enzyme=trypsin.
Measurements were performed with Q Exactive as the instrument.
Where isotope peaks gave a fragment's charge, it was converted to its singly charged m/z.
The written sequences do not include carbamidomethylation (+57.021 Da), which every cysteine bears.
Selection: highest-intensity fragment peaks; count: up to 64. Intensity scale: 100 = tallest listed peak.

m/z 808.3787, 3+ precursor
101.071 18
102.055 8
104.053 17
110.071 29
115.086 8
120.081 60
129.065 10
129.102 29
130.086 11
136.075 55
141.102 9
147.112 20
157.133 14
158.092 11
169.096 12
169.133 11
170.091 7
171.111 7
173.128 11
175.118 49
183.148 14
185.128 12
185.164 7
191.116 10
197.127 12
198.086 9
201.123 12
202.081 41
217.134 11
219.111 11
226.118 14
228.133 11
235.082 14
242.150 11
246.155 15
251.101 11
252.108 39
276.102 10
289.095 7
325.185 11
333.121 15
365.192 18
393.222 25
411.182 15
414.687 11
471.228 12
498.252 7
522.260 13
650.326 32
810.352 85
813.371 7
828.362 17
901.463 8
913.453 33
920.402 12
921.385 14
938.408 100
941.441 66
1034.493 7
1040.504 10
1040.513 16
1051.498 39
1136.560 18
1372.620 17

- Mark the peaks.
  {"175.118": "y1", "246.155": "y2", "393.222": "y3", "522.260": "y4", "650.326": "y5", "810.352": "y6", "938.408": "y7", "1051.498": "y8", "129.065": "b2", "276.102": "b3", "828.362": "b8", "414.687": "b8 2+", "941.441": "b9", "471.228": "b9 2+", "1040.513": "b10", "1372.620": "b13", "158.092": "y1-NH3", "920.402": "y7-H2O", "921.385": "y7-NH3", "325.185": "b4-CH4SO", "101.071": "a2", "913.453": "a9", "191.116": "internal-FA-CO", "202.081": "internal-SN", "219.111": "internal-FA", "228.133": "internal-NL", "242.150": "internal-LQ", "289.095": "internal-QC", "333.121": "internal-SNM", "102.055": "imm(E)", "104.053": "imm(M)", "110.071": "imm(H)", "120.081": "imm(F)"}

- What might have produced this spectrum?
  GAM[+15.9949]LTHSNLVSNMLQCQEFAR
Confidence: high, 99%

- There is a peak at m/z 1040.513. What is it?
  The m/z 1040.513 peak is b10, meaning the first 10 residues (GAMLTHSNLV), charge 1+.